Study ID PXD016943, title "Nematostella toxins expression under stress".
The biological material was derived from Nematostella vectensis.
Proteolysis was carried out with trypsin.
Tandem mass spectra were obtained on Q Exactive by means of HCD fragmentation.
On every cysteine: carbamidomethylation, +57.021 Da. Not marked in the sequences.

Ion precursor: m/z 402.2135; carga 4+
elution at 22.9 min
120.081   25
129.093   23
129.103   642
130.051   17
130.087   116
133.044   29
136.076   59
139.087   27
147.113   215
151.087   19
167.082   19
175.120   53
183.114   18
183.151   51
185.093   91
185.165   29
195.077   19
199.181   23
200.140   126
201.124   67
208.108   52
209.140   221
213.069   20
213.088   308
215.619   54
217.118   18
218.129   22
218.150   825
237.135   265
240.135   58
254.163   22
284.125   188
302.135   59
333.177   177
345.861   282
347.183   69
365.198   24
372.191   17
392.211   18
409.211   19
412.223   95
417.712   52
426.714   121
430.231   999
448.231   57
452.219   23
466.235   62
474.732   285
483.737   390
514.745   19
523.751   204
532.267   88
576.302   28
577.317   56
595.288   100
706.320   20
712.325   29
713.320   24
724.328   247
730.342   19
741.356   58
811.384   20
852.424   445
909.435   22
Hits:
1) HVQTEEKNPLPDAK (confident, 99%)
Chemical formula: C69H112N20O24 | Precursor mass error: +5.6 ppm | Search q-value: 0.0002 | Observed mass: 1604.825 Da | Residues the ladder does not order: H1-V2, T4-E5
Peaks accounted for:
| m/z | ion |
|---|---|
| 147.11 | y1 |
| 218.15 | y2 |
| 333.18 | y3 |
| 430.23 | y4 |
| 215.62 | y4^2 |
| 237.14 | b2 |
| 365.20 | b3 |
| 595.29 | b5 |
| 724.33 | b6 |
| 852.42 | b7 |
| 426.71 | b7^2 |
| 483.74 | b8^2 |
| 532.27 | b9^2 |
| 129.10 | y1-H2O |
| 130.09 | y1-NH3 |
| 200.14 | y2-H2O |
| 201.12 | y2-NH3 |
| 412.22 | y4-H2O |
| 347.18 | b3-H2O |
| 448.23 | b4-H2O |
| 706.32 | b6-H2O |
| 417.71 | b7-H2O^2 |
| 474.73 | b8-H2O^2 |
| 523.75 | b9-NH3^2 |
| 209.14 | a2 |
| 185.09 | PD-CO internal |
| 213.09 | PD internal |
| 284.13 | PDA internal |
| 372.19 | EKN internal |